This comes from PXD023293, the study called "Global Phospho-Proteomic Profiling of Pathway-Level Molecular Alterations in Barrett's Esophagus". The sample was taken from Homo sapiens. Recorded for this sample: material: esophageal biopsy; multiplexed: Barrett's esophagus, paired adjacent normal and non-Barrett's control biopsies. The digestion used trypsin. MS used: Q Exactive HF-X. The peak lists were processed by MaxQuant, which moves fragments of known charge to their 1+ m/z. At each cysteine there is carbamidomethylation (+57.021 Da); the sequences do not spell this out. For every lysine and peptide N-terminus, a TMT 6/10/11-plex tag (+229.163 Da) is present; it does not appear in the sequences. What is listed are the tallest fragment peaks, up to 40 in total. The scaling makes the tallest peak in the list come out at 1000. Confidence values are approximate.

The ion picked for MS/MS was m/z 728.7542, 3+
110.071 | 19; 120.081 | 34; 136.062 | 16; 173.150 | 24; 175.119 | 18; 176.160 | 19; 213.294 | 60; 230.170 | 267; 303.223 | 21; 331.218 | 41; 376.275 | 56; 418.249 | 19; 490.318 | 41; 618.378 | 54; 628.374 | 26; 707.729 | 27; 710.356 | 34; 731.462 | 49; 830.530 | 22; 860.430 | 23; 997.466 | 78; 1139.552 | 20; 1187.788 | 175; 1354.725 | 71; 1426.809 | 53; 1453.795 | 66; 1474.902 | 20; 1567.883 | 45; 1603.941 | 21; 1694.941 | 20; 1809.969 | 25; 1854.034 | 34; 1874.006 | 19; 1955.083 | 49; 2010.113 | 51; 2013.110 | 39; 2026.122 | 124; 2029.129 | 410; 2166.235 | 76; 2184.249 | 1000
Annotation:
mz,ion
376.28,y1 +K
490.32,y2 +N
618.38,y3 +Q
731.46,y4 +L
830.53,y5 +V
1187.79,y6 +K
1474.90,y9 +TAD
1603.94,y10 +E
1854.03,y12 +SY
331.22,b1 +T
418.25,b2 +S
710.36,b4 +YE
997.47,b7 +TAD
1354.73,b8 +K
1453.80,b9 +V
1694.94,b11 +LQ
303.22,a1
2184.25,p
230.17,intact tag
Candidates, best first:
  TSYETADKVLQNK, secure
Chemical formula: C88[13C]12H165N20[15N]3O30; Bond coverage: 10 of 12; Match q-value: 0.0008; Protein match: Calpain-7 (CAPN7, Q9Y6W3); Order not shown by the fragments: T5-D7